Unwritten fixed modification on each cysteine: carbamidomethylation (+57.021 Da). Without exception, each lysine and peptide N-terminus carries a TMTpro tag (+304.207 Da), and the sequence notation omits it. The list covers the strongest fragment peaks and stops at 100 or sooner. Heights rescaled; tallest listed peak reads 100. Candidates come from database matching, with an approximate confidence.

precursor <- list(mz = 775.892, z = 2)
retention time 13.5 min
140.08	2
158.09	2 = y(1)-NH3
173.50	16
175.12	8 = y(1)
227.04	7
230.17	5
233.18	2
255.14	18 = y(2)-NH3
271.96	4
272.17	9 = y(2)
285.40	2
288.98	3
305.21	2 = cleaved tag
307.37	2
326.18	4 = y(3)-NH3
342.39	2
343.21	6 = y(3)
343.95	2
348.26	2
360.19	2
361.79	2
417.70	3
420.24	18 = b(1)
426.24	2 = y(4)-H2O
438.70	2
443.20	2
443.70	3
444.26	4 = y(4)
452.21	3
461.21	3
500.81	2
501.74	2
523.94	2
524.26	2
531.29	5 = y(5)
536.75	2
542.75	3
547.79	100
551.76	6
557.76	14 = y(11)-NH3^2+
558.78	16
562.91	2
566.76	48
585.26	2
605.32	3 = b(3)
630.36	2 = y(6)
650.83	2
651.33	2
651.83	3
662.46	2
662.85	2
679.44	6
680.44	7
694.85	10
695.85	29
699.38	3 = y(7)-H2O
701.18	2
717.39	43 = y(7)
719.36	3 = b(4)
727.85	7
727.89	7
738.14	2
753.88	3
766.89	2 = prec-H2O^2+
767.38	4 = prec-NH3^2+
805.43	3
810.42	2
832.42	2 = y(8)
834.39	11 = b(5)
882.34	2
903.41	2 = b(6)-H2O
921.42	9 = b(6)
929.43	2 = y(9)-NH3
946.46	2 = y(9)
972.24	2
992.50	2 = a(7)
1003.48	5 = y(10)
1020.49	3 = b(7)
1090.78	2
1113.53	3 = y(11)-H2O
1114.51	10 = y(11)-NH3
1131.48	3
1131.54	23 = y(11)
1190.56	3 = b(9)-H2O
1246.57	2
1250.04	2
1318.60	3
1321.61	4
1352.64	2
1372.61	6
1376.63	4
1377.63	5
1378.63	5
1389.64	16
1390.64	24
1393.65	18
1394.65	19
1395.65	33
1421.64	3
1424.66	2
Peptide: DQGNDSVSTAPR
Match confidence: confident, 99%
Mods: only the fixed ones
Monoisotopic mass: 1549.7657 Da
Intensity explained: 32%
Cleavages seen: 11 of 11
Protein: Oxidation resistance protein 1 (Oxr1, Q4V8B0)
Position in protein: 311-322

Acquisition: The specimen is from Rattus norvegicus. Sample conditions: material: whole brain. Digested with trypsin. Measured on Orbitrap Fusion (HCD).